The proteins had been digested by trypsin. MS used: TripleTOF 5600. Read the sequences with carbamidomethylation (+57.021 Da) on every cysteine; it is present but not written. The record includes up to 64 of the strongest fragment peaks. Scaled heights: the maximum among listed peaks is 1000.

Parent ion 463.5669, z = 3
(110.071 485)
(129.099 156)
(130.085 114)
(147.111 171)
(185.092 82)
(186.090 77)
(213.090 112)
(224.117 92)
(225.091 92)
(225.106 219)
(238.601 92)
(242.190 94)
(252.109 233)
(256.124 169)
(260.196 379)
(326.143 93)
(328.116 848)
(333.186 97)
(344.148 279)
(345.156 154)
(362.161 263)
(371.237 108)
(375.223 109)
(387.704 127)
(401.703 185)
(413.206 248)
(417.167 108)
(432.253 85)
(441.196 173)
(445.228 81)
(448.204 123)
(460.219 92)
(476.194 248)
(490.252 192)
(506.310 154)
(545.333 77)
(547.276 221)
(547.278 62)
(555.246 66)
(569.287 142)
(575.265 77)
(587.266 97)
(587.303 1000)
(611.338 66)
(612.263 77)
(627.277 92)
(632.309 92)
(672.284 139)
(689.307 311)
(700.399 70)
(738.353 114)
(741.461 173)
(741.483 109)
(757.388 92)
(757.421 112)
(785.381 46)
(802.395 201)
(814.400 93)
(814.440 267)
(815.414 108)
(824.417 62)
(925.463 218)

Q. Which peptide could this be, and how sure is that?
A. SHHNVGGLPDDLK, firm

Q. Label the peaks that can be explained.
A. 110.071 [Imm-H], 130.085 [y1-NH3], 147.111 [y1], 238.601 [b4++], 252.109 [HN internal], 260.196 [y2], 328.116 [PDD internal], 344.148 [b3-H2O], 345.156 [b7++], 362.161 [b3], 375.223 [y3], 401.703 [b8++], 441.196 [LPDD internal], 448.204 [a4], 476.194 [b4], 490.252 [y4], 547.276 [a5], 569.287 [y5-H2O], 575.265 [b5], 587.303 [y5], 672.284 [b7-NH3], 689.307 [b7], 700.399 [y6], 757.421 [y7], 785.381 [b8-NH3], 802.395 [b8], 814.440 [y8]

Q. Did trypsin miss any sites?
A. Zero missed sites.